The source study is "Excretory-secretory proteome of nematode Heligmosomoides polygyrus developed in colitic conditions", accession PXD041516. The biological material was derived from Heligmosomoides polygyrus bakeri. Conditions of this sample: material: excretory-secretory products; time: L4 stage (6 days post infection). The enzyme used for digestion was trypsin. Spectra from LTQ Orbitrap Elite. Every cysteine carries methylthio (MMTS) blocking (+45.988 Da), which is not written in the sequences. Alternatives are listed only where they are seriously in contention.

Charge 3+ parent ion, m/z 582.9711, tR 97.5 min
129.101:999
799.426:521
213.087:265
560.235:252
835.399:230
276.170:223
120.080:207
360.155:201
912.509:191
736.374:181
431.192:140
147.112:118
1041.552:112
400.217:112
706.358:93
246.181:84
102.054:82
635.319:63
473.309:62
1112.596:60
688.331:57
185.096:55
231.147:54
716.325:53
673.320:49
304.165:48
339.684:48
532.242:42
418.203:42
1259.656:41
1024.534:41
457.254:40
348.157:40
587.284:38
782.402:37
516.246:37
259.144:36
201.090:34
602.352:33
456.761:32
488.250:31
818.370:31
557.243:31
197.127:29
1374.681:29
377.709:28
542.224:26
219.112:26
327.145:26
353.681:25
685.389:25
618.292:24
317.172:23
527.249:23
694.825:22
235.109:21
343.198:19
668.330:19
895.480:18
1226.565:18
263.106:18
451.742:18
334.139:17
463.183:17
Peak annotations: 147.112 y1 +K | 246.181 y2 +V | 473.309 y4 +NI | 602.352 y5 +E | 685.389 y6 +T(-18.01) | 343.198 y6++ | 799.426 y7 +N | 400.217 y7++ | 912.509 y8 +I | 456.761 y8++ | 1041.552 y9 +E | 1112.596 y10 +A | 1259.656 y11 +F | 1374.681 y12 +D | 736.374 y13++ +P | 276.170 b2 +FK | 488.250 b4 +PD | 635.319 b5 +F | 706.358 b6 +A | 353.681 b6++ | 835.399 b7 +E | 418.203 b7++ | 694.825 b12++ | 129.101 y1-H2O | 782.402 y7-NH3 | 895.480 y8-NH3 | 1024.534 y9-NH3 | 259.144 b2-NH3 | 618.292 b5-NH3 | 818.370 b7-NH3 | 213.087 internal PD | 219.112 internal FA | 334.139 internal DFA | 348.157 internal FAE | 360.155 internal PDF | 431.192 internal PDFA | 463.183 internal DFAE | 560.235 internal PDFAE | 673.320 internal PDFAEI | 102.054 imm. E | 120.080 imm. F
Call: FKPDFAEINT(-18.01)ENIVK, probability 85%
PTMs: dehydration on T10 | Bond coverage: 13 of 14 | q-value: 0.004 | Protein match: protein disulfide-isomerase (HPBE_LOCUS6202, A0A183FHF8) | Location: 363-377 | Order not shown by the fragments: F1-K2